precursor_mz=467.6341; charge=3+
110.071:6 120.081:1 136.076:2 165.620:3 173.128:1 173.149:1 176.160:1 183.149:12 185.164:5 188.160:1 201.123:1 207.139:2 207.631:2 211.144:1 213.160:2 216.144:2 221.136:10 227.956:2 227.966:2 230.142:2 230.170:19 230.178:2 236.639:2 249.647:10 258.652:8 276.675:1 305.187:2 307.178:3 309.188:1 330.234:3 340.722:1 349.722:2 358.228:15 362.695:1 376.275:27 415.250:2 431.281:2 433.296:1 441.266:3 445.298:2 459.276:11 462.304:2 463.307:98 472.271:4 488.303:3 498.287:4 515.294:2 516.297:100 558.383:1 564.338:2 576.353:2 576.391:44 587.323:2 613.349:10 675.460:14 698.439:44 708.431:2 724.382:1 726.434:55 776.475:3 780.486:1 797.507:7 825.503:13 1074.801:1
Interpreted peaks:
int. IS-CO 173.128
int. PI-CO 183.149
int. IV-CO 185.164
int. IS 201.123
int. PI 211.144
int. IV 213.160
intact tag 230.170
a1 330.234
b1 358.228
y1 376.275
a2 431.281
b2-H2O 441.266
y2-H2O 445.298
b2 459.276
y2 463.307
a3 488.303
b3-H2O 498.287
b3 516.297
y3-H2O 558.383
y3 576.391
b4 613.349
y4 675.460
a5 698.439
b5 726.434
a6 797.507
b6 825.503
Candidates, best first:
1. [TMT6plex]-QTGPIVISK[TMT6plex]	0.99
Monoisotopic mass: 1399.8804 Da; Precursor error: +0.0 ppm; Matched intensity: 84%; Source protein: Small ribosomal subunit protein eS19A (RpS19a, P39018); Position in protein: 148-156; Protein's organism: Drosophila melanogaster; Neutral mass: 1399.880 Da; Order not shown by the fragments: none

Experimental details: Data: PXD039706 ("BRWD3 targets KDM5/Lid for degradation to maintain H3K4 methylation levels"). The origin of the sample is Drosophila melanogaster. Experimental condition: material: embryos; time: 18-24 h after egg laying; extract: anti-HA immunoprecipitation; mixed conditions: BRWD3-HA IP and Oregon-R control IP, 3 replicates each. Protein cleavage by trypsin. Instrument used: Orbitrap Fusion. Fragmentation used: HCD.